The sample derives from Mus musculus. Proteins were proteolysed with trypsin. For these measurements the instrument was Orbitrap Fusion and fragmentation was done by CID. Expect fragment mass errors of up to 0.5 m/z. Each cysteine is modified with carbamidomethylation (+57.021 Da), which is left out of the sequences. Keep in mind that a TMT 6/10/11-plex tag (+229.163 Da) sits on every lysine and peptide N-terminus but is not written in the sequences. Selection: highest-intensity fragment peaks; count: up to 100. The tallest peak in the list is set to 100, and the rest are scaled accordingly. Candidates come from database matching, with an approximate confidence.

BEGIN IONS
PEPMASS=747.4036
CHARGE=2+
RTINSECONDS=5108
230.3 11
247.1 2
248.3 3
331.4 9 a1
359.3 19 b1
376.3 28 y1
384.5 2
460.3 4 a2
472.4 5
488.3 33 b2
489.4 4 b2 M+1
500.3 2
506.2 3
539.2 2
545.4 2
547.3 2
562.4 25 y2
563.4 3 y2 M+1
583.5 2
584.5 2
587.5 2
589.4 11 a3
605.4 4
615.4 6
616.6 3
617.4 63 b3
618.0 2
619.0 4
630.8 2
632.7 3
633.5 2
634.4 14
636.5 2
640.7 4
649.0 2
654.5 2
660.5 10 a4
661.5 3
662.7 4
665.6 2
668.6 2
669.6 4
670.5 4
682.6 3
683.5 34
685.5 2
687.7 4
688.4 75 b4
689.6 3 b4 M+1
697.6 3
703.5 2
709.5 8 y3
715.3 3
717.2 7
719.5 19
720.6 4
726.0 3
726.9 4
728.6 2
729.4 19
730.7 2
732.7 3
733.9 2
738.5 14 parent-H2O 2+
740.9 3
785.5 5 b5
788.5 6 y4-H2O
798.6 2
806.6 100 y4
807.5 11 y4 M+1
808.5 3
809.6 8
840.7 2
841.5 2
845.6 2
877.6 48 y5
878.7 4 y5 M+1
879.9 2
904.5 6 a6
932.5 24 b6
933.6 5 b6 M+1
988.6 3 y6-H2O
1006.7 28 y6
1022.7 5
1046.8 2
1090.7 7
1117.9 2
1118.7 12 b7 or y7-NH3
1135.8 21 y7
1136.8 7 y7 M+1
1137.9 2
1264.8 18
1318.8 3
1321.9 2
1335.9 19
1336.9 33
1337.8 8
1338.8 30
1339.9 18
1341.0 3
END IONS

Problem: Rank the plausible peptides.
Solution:
#1 EEEAPFWK, 99%

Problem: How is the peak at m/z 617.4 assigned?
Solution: m/z 617.4 = b3; the first 3 residues (EEE), charge 1+.

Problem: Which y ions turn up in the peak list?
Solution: y1, y2, y3, y4, y5, y6 and y7.